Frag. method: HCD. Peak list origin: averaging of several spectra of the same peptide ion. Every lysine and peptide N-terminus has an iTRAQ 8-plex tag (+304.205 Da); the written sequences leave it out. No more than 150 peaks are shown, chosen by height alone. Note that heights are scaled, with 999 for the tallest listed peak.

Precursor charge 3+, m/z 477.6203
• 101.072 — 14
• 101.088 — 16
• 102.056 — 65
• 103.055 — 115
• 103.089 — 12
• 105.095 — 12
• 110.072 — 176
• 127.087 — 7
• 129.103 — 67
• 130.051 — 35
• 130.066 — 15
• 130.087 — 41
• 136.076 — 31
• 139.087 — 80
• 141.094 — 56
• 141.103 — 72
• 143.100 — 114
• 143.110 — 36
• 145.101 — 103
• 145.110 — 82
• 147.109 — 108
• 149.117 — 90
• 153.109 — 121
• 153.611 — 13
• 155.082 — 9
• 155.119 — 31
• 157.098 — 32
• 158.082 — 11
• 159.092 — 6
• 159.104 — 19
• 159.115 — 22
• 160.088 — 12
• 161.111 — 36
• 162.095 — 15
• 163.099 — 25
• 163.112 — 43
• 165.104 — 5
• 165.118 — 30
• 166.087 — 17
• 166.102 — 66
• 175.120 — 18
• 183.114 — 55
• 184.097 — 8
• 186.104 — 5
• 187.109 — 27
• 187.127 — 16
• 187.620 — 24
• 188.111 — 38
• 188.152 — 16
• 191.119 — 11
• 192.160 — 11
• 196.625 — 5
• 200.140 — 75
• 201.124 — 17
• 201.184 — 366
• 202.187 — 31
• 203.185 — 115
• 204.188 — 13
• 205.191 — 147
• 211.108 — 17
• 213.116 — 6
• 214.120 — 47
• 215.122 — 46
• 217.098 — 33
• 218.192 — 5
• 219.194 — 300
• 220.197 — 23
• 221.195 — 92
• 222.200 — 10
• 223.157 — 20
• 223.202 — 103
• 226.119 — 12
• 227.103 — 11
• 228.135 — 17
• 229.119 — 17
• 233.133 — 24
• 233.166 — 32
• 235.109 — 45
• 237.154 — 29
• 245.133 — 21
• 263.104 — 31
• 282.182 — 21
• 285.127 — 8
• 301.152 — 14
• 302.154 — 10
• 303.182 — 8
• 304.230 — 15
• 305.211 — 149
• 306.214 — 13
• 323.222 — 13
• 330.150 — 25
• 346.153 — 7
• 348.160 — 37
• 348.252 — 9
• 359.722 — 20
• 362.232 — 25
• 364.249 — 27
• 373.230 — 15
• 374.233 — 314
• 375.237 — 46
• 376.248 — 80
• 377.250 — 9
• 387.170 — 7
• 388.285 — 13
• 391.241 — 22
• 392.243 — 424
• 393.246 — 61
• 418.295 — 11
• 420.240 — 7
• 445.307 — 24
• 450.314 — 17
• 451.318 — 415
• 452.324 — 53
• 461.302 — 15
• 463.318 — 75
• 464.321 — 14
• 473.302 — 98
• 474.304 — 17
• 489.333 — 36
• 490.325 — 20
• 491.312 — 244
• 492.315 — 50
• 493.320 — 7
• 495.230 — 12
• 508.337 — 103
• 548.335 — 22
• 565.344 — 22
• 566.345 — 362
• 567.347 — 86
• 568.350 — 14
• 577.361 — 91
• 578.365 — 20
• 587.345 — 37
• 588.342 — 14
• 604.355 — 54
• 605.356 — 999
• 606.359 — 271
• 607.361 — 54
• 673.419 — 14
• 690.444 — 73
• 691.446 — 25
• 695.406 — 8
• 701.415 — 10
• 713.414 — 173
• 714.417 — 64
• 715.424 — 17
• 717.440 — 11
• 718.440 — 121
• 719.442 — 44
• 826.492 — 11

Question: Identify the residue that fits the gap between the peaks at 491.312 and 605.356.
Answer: gap=114.044; residue=asparagine (N); residue mass=114.043

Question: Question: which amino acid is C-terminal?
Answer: K, lysine.

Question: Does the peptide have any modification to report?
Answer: No modification to report.

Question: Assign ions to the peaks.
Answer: 451.318 y1, 566.345 y2, 713.414 y3, 826.492 y4, 392.243 b1, 491.312 b2, 605.356 b3, 718.440 b4, 548.335 y2-H2O, 695.406 y3-H2O, 473.302 b2-H2O, 587.345 b3-H2O, 701.415 b4-NH3, 364.249 a1, 463.318 a2, 577.361 a3, 690.444 a4, 305.211 whole tag, 306.214 whole tag 13C, 393.246 b1 13C, 452.324 y1 13C, 464.321 a2 13C, 474.304 b2-H2O 13C, 492.315 b2 13C, 493.320 b2 13C2, 567.347 y2 13C, 568.350 y2 13C2, 578.365 a3 13C, 588.342 b3-H2O 13C, 606.359 b3 13C, 607.361 b3 13C2, 691.446 a4 13C, 714.417 y3 13C, 715.424 y3 13C2, 719.442 b4 13C

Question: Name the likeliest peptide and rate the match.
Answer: SVNIFDK (secure, 99%)

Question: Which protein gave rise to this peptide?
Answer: Glutamine--fructose-6-phosphate aminotransferase [isomerizing] (glmS, P17169), residues 219 to 225.

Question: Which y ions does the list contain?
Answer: y1, y2, y3 and y4.

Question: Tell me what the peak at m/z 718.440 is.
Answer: The signal at m/z 718.440 corresponds to b4, namely the first 4 residues (SVNI), charge 1+.